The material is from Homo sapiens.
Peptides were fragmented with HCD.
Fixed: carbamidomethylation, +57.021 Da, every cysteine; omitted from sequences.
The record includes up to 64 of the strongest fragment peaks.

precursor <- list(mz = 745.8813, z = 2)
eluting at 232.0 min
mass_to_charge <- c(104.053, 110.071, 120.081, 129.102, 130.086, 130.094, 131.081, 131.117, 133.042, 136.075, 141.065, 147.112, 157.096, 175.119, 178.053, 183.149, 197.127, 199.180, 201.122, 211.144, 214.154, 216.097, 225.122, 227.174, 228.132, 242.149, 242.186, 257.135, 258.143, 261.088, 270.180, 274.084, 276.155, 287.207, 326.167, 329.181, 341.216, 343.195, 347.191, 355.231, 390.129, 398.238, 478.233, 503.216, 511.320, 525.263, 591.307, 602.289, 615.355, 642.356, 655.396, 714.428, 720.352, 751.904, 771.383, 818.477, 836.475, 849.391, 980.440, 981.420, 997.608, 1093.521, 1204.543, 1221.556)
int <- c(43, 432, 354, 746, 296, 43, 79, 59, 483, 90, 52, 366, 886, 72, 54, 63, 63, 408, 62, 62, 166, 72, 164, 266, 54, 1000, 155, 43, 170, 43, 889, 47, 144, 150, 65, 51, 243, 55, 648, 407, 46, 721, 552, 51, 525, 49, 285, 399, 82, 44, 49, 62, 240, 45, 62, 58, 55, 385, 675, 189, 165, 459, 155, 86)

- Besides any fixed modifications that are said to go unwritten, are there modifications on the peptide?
  Yes, this peptide has carbamylation on the N-terminus.

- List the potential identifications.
  [+43.0058]-LIQLMEEIMAEK 0.99

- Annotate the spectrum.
  y1 147.112, y2 276.155, y3 347.191, y4 478.233, y5 591.307, y6 720.352, y7 849.391, y8 980.440, y9 1093.521, b1 157.096, b2 270.180, b3 398.238, b4 511.320, b5 642.356, y1-NH3 130.086, y2-H2O 258.143, y3-H2O 329.181, y10-NH3 1204.543, y10-H2O^2 602.289, a1 129.102, a2 242.186, internal IQ-CO 214.154, internal IQ 242.149, internal ME 261.088, internal IQL 355.231, internal MEE 390.129, internal LMEE 503.216, Imm-M 104.053

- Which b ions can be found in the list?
  b1, b2, b3, b4 and b5.